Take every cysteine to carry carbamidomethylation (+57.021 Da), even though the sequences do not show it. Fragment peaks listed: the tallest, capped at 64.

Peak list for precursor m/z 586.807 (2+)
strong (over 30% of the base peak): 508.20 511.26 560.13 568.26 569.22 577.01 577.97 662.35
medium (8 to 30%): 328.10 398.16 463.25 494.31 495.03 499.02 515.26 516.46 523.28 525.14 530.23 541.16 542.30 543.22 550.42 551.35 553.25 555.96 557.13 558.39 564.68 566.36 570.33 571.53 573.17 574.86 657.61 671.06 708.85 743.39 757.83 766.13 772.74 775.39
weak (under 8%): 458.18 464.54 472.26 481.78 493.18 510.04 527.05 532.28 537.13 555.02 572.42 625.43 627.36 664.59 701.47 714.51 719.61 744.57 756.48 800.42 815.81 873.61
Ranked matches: unidentified

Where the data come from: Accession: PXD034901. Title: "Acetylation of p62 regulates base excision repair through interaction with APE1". The sample is from Homo sapiens. Experimental condition: material: cells; genotype: Flag-p62 K264Q (acetylation-mimic) expression; treatment: pull-down bait Flag-p62-K264Q; extract: Flag-M2 affinity purification. The proteins had been digested by trypsin. The instrument was LTQ Orbitrap Elite, and the fragmentation method was CID. Fragments were measured at unit resolution, so match them within 0.5 m/z.